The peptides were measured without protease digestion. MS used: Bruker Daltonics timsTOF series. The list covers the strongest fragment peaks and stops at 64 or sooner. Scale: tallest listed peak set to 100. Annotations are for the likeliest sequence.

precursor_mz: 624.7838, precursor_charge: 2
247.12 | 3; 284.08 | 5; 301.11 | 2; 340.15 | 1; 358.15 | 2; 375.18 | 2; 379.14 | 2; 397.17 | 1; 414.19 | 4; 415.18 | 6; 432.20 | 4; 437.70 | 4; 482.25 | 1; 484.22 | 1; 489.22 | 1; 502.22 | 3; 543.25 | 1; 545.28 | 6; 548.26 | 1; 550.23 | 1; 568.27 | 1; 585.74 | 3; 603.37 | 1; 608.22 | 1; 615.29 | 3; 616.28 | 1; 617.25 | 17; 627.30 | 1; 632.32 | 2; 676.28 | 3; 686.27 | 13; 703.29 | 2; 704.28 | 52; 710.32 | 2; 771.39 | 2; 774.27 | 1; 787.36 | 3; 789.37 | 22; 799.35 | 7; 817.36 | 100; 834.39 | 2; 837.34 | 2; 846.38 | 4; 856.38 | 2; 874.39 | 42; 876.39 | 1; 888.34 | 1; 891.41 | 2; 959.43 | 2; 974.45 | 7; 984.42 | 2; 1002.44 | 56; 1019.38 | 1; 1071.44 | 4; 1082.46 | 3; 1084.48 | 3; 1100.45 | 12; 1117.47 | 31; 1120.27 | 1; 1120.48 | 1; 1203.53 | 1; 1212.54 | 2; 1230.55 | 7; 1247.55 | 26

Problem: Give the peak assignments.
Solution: y2 at 247.12, int. GQD at 301.11, y3-NH3 at 358.15, y3 at 375.18, b3-H2O at 397.17, y4-H2O at 414.19, b3 at 415.18, y4 at 432.20, b8++ at 437.70, b4-H2O at 484.22, b4 at 502.22, y5 at 545.28, b10-H2O++ at 550.23, y6-NH3 at 615.29, precursor-NH3++ at 616.28, b5 at 617.25, y6 at 632.32, a6 at 676.28, b6-H2O at 686.27, b6 at 704.28, a7 at 789.37, b7-H2O at 799.35, b7 at 817.36, y8 at 834.39, a8 at 846.38, b8-H2O at 856.38, b8 at 874.39, a9 at 974.45, b9-H2O at 984.42, b9 at 1002.44, b10-NH3 at 1100.45, b10 at 1117.47

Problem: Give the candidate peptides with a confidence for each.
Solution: REESDSLGQDL (confident, 99%)

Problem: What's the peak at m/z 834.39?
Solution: You are looking at y8 at m/z 834.39, which corresponds to the last 8 residues (SDSLGQDL), charge 1+.

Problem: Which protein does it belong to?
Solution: Death-associated protein kinase 3 (DAPK3, O43293), residues 368 to 378.

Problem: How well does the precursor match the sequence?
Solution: theoretical_mz=624.7888; error=-7.9 ppm.